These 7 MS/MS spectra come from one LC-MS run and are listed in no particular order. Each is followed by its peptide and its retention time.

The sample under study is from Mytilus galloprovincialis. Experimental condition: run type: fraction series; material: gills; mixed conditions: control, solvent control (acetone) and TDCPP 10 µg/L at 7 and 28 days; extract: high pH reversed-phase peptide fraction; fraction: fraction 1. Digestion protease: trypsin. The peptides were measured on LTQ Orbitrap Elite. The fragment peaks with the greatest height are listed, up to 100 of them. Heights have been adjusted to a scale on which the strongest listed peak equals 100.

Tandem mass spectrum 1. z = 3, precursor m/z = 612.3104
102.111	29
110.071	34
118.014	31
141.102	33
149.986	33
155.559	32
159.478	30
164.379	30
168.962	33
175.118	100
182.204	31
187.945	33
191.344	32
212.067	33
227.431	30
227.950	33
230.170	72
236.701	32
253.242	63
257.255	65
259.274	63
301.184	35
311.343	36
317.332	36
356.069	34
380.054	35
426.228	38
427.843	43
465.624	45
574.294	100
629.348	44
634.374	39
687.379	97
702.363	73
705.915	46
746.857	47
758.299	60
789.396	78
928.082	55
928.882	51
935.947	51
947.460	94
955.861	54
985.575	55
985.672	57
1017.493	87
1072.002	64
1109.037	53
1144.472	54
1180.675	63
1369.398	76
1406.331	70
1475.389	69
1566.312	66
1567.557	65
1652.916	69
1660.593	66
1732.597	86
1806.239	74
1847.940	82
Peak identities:
175.118: y1 +R
574.294: y5
687.379: y6 +I
947.460: y8 +EM
702.363: b4
789.396: b5 +S
212.067: b2-H2O
230.170: whole tag
Match: DNK[TMT6plex]DSVEMIIGNDR, high
Retention time: 112.9 min

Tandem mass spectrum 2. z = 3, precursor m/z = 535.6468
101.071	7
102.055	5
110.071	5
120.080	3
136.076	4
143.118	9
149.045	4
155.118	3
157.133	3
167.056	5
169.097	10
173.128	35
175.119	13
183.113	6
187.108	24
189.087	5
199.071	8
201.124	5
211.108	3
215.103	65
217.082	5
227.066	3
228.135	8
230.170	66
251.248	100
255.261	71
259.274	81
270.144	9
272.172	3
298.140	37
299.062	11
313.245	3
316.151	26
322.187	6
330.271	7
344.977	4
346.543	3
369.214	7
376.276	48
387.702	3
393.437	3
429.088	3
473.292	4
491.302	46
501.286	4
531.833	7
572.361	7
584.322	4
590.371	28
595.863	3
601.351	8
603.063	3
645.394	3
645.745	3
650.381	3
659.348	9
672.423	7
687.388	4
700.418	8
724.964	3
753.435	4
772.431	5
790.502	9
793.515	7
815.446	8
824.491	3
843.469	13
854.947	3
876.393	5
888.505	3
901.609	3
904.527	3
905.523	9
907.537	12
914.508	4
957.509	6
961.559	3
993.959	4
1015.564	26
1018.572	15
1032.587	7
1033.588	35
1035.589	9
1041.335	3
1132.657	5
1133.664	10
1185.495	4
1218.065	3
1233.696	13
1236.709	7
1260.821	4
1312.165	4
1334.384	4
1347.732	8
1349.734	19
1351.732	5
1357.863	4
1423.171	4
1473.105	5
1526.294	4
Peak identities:
376.276: y1 +K[TMT6plex]
491.302: y2 +D
590.371: y3 +V
531.833: y5++ +DK[TMT6plex]
595.863: y6++ +Q
645.394: y7++ +V
753.435: y9++ +DT
215.103: b2 +VD
316.151: b3 +T
1015.564: b7
473.292: y2-H2O
572.361: y3-H2O
298.140: b3-H2O
187.108: a2
601.351: int. QDK[TMT6plex]
687.388: int. DK[TMT6plex]VD
700.418: int. VQDK[TMT6plex]
101.071: imm(Q)
230.170: whole tag
Match: VDTVQDK[TMT6plex]VDK[TMT6plex], high
Retention time: 67.3 min

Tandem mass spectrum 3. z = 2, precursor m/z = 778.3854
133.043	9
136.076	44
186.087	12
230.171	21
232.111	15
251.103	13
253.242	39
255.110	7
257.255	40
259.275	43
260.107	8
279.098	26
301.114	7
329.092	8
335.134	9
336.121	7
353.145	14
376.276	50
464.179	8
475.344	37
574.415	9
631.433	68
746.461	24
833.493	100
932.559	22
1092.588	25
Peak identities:
376.276: y1 +K[TMT6plex]
475.344: y2 +V
574.415: y3 +V
631.433: y4 +G
746.461: y5 +D
833.493: y6 +S
932.559: y7 +V
1092.588: y8 +C[Carbamidomethyl]
279.098: b2 +YD
336.121: b3 +G
464.179: b4 +Q
251.103: a2
186.087: int. GQ
232.111: int. C[Carbamidomethyl]V-CO
260.107: int. C[Carbamidomethyl]V
301.114: int. DGQ
133.043: imm(C(cam))
136.076: imm(Y)
230.171: whole tag
Match: YDGQC[Carbamidomethyl]VSDGVVK[TMT6plex], high
Retention time: 78.2 min

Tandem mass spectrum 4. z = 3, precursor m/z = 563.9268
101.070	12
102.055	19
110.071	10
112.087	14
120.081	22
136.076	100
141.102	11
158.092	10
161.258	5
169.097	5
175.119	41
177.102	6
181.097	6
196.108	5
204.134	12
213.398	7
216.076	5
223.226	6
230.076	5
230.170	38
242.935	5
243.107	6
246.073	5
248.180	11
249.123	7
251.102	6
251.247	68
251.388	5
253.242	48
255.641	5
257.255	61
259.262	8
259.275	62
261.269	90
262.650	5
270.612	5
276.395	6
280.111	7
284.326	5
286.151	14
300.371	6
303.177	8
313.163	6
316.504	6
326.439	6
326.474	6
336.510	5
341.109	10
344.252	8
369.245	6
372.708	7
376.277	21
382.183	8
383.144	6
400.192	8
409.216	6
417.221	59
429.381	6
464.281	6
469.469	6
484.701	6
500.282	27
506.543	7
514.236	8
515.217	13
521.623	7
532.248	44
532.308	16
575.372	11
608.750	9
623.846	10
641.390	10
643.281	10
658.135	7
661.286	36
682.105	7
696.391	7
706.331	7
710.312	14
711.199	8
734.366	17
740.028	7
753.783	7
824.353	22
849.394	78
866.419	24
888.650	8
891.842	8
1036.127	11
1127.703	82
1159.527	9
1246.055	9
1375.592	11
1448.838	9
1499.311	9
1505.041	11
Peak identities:
175.119: y1 +R
303.177: y2 +Q
417.221: y3 +N
532.248: y4 +N[Deamidated]
661.286: y5 +E
824.353: y6 +Y
866.419: b5
158.092: y1-NH3
286.151: y2-NH3
400.192: y3-NH3
514.236: y4-H2O
515.217: y4-NH3
643.281: y5-H2O
532.308: b2-NH3
734.366: b4-NH3
849.394: b5-NH3
101.070: imm(Q)
102.055: imm(E)
112.087: imm(R-NH3)
136.076: imm(Y)
230.170: whole tag
Match: [TMT6plex]-RYSDDYEN[Deamidated]NQR, high
Retention time: 38.4 min

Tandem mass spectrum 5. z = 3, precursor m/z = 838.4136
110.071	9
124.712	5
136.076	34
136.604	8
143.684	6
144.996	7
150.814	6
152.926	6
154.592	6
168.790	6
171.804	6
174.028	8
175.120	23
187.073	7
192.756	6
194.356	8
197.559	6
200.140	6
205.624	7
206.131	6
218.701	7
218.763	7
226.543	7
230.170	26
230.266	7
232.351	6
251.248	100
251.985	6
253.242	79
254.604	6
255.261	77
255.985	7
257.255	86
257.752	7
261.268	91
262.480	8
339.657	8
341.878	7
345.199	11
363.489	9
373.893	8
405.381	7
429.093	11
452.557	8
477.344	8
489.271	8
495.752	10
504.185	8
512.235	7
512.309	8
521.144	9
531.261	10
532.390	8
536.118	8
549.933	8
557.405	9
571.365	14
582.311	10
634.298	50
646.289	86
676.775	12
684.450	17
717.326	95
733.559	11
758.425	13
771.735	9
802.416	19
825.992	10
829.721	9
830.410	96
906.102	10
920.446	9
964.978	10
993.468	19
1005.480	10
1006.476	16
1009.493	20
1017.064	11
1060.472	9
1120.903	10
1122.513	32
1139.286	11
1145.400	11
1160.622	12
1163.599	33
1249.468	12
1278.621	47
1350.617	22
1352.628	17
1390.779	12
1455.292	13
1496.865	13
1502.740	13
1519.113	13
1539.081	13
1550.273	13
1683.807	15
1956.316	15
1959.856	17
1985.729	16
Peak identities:
175.120: y1 +R
634.298: y5
1163.599: y8 +GK[TMT6plex]D
582.311: y8++
1278.621: y9 +N[Deamidated]
1683.807: y12 +YEL
345.199: b1 +[TMT6plex]-D
531.261: b3 +AD
646.289: b4 +D
717.326: b5 +A
830.410: b6 +I
993.468: b7 +Y
1122.513: b8 +E
1350.617: b10 +LN[Deamidated]
504.185: y4-NH3
1502.740: y11-H2O
802.416: a6
136.076: imm(Y)
230.170: whole tag
Match: [TMT6plex]-DADDAIYELN[Deamidated]GK[TMT6plex]DLC[Carbamidomethyl]GER, high
Retention time: 135.3 min

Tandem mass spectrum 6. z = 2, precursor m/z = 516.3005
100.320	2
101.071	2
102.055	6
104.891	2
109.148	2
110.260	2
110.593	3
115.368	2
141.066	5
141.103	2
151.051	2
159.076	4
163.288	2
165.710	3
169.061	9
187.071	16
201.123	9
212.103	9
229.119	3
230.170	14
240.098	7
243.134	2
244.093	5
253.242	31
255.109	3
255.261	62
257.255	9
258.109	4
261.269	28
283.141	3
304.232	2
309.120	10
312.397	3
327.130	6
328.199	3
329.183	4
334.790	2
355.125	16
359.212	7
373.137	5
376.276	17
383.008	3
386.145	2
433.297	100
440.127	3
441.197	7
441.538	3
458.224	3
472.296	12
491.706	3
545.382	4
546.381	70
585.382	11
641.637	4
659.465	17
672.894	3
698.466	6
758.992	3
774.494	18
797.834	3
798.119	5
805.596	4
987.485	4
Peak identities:
376.276: y1 +K[TMT6plex]
433.297: y2 +G
546.381: y3 +L
659.465: y4 +L
774.494: y5 +D
187.071: b2 +EG
258.109: b3 +A
373.137: b4 +D
169.061: b2-H2O
240.098: b3-H2O
355.125: b4-H2O
102.055: a1
159.076: a2
201.123: int. DL-CO
229.119: int. DL
244.093: int. GAD
230.170: whole tag
Match: EGADLLGK[TMT6plex], high
Retention time: 90.6 min

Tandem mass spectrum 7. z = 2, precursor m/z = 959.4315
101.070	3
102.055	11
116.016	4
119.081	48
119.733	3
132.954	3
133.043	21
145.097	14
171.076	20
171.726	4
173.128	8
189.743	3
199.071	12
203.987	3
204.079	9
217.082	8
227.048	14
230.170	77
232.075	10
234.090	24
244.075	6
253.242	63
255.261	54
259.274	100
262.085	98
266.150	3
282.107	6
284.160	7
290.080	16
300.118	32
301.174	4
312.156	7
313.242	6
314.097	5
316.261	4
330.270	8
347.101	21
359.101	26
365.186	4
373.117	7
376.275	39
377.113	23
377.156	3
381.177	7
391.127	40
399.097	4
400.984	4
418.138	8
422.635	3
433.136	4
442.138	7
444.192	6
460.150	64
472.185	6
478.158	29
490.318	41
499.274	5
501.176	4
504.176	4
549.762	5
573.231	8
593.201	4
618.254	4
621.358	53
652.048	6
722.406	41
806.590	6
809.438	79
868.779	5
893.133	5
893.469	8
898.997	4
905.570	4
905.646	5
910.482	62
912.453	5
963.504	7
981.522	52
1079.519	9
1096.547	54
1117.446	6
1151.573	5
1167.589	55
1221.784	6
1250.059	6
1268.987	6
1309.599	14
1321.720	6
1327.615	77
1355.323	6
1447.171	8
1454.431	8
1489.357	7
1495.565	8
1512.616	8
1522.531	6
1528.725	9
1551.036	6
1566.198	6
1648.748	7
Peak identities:
376.275: y1 +K[TMT6plex]
490.318: y2 +N
621.358: y3 +M
722.406: y4 +T
809.438: y5 +S
910.482: y6 +T
981.522: y7 +A
1096.547: y8 +D
1167.589: y9 +A
1327.615: y10 +C[Carbamidomethyl]
262.085: b2 +TC[Carbamidomethyl]
391.127: b3 +E
478.158: b4 +S
963.504: y7-H2O
1079.519: y8-NH3
1309.599: y10-H2O
244.075: b2-H2O
373.117: b3-H2O
460.150: b4-H2O
573.231: b5-H2O
234.090: a2
199.071: int. ES-H2O
204.079: int. C[Carbamidomethyl]A-CO
217.082: int. ES
232.075: int. C[Carbamidomethyl]A
290.080: int. C[Carbamidomethyl]E
347.101: int. C[Carbamidomethyl]AD
359.101: int. C[Carbamidomethyl]ES-H2O
377.113: int. C[Carbamidomethyl]ES
418.138: int. C[Carbamidomethyl]ADA
102.055: imm(E)
133.043: imm(C(cam))
230.170: whole tag
Match: TC[Carbamidomethyl]ESIC[Carbamidomethyl]ADATSTMNK[TMT6plex], high
Retention time: 90.0 min